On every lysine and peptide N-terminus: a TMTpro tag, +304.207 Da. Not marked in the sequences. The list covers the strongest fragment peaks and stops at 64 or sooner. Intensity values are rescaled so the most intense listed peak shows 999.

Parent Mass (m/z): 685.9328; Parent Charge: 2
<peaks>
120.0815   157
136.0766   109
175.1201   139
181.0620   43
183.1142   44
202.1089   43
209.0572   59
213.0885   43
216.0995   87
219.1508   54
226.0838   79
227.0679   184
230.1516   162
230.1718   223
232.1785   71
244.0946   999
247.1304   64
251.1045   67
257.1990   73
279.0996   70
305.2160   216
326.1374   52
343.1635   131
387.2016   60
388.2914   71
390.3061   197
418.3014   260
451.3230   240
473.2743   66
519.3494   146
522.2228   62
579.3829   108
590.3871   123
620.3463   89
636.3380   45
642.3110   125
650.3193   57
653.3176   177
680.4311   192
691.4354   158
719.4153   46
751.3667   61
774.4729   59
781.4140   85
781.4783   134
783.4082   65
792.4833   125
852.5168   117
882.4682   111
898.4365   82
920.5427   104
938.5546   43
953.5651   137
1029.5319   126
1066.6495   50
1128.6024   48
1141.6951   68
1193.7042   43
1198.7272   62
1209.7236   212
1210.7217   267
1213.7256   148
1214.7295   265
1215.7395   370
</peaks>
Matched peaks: y1 at 451.3230 | y2 at 579.3829 | y3 at 680.4311 | y4 at 781.4783 | y5 at 852.5168 | y6 at 953.5651 | b1 at 418.3014 | b2 at 519.3494 | b3 at 590.3871 | b4 at 691.4354 | b5 at 792.4833 | b6 at 920.5427 | b5-H2O at 774.4729 | a1 at 390.3061 | tag ion at 305.2160
Candidate peptides:
#1 LTATTQK (very strong, 99%)
Chemical formula: C48[13C]14H109N11[15N]4O18
Monoisotopic mass: 1369.8426 Da
Error: +6.1 ppm
Matched intensity: 28%
Bonds covered: 6 of 6
Neutral mass: 1369.851 Da
Residues the ladder does not order: none

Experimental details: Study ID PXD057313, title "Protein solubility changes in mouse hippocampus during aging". The sample material stems from Mus musculus. Experimental condition: run type: fraction series; material: hippocampus; fraction: 7. The peptides result from digestion with trypsin. Spectra were acquired by HCD fragmentation; the instrument was Orbitrap Exploris 480.